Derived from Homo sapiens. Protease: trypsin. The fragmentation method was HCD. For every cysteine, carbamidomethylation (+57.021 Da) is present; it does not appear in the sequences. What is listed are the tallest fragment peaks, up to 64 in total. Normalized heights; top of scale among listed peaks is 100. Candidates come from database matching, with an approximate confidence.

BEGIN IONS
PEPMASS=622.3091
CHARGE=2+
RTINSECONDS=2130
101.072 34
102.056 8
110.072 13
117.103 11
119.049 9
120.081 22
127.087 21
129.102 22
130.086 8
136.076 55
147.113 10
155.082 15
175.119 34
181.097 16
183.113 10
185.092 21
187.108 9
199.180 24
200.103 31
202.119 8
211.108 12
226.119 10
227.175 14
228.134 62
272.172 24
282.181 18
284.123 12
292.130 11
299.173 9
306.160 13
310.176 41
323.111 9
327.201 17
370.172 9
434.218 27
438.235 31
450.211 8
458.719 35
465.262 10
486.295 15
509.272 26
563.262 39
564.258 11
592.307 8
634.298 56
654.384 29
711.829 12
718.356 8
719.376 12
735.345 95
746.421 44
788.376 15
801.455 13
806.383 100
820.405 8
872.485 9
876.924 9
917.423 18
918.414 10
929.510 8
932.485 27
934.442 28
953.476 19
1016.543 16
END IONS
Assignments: 101.072 -> Imm-Q | 102.056 -> Imm-E | 175.119 -> y1 | 183.113 -> a2 | 200.103 -> internal-QA | 211.108 -> b2 | 228.134 -> internal-VQ | 282.181 -> a3 | 299.173 -> internal-VQA | 306.160 -> y2 | 310.176 -> b3 | 327.201 -> internal-VVQ | 434.218 -> y3 | 438.235 -> b4 | 458.719 -> y8-H2O²⁺ | 509.272 -> b5 | 563.262 -> y4 | 592.307 -> b6-H2O | 634.298 -> y5 | 735.345 -> y6 | 788.376 -> y7-H2O | 806.383 -> y7 | 917.423 -> y8-NH3 | 934.442 -> y8
Plausible peptides:
- [Gln->pyro-Glu]-QVVQATAEQMR - 0.99
Modifications: cyclisation to pyroglutamate on the N-terminus
Precursor mass error: +0.8 ppm
Share of listed intensity explained: 55%
From protein: Ubiquitin-associated protein 2 (UBAP2, Q5T6F2)
Residues: 30-40
Observed mass: 1242.604 Da